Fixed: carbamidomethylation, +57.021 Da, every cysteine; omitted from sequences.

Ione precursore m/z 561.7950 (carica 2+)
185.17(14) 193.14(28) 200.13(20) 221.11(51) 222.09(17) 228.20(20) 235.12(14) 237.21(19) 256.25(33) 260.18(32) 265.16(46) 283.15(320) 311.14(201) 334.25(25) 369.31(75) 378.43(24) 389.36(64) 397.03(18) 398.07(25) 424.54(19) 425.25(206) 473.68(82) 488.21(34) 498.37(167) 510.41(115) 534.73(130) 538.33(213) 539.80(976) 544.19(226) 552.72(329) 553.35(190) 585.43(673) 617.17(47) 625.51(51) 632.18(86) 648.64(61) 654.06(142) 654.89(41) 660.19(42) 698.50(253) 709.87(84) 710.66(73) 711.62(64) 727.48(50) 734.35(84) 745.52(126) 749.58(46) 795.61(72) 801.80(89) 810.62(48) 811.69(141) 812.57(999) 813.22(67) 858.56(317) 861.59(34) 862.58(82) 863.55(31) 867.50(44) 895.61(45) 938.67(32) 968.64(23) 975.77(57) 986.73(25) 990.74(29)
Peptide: FYNLSEIAR(+10)
ID confidence: 99%
PTMs: a heavy SILAC label on R9 | Chemical formula: C45[13C]6H77N9[15N]4O15 | Calculated monoisotopic mass: 1121.5745 Da | Mass error: +0.9 ppm | Explained intensity: 46% | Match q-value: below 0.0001 | Protein: Bacterial non-heme ferritin (ftnA, Q99SZ3) | Neutral mass: 1121.575 Da | Residues the ladder does not order: F1-Y2
Annotated peaks: 185.17: y1, 256.25: y2, 369.31: y3, 498.37: y4, 585.43: y5, 698.50: y6, 812.57: y7, 311.14: b2, 425.25: b3, 538.33: b4, 625.51: b5, 867.50: b7, 938.67: b8, 283.15: a2, 552.72: p-H2O^2

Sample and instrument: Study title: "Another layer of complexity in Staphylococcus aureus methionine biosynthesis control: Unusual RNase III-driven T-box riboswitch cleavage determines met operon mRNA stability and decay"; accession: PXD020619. This one is from Staphylococcus aureus subsp. aureus str. Newman. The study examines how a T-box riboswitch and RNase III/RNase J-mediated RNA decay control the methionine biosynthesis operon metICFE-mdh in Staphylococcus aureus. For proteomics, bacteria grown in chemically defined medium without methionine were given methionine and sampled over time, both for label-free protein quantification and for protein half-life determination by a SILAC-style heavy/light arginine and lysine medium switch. Sample details: strain: Newman; material: cells; medium: chemically defined medium without methionine; treatment: methionine addition after methionine deprivation; dose: 10 mM methionine. Protein digestion was performed with trypsin. Fragment masses are of low resolution, good to about 0.5 m/z.